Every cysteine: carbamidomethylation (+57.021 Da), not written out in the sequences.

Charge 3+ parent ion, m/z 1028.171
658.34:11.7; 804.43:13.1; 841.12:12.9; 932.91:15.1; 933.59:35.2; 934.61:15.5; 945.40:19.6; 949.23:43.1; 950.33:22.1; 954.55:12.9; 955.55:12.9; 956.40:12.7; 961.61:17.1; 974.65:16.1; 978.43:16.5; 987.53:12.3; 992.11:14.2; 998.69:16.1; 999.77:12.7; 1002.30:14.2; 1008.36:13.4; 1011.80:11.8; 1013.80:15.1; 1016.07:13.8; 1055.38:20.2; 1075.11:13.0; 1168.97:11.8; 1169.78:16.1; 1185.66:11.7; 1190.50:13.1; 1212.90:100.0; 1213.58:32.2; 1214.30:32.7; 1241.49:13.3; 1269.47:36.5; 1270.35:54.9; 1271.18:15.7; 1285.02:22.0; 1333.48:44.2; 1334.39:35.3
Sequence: SDTLQISDLLVSESREEFVETCPGELK at M+1 (fairly confident, 90%)
Formula: C131H213N33O50S
Monoisotopic mass: 3080.4860 Da
Intensity explained: 53%
Cleavages seen: 12 of 26
From protein: Microtubule-associated protein 2 (Map2, P20357)
Protein positions: 1258-1284
Observed mass: 3081.491 Da (M+1 peak)
Residues the ladder does not order: S1-L4, D8-L9, S12-E13, S14-V19, P23-K27
Peaks accounted for: y7+ = 804.43, y8+ +E = 933.59, y14++ = 841.12, y16++ +SE = 949.23, y17++ +V = 998.69, y18++ +L = 1055.38, y20++ +DL = 1168.97, y21++ +S = 1212.90, y22++ +I = 1269.47, y23++ +Q = 1333.48, b6+ = 658.34, b11+ = 1185.66, b19++ = 1075.11, b21++ +ET = 1190.50, b22++ +C = 1270.35, b9-H2O+ = 955.55, y8+ M+1 = 934.61

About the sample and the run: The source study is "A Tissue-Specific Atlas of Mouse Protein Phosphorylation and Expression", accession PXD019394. This one is from Mus musculus. Sample conditions: run type: fraction series; material: brain; extract: whole proteome, in-gel tryptic digest; fraction: 2. The enzyme used for digestion was trypsin. How were the spectra acquired? On LTQ Orbitrap, using CID. The fragment scans are low resolution (about ±0.5 m/z).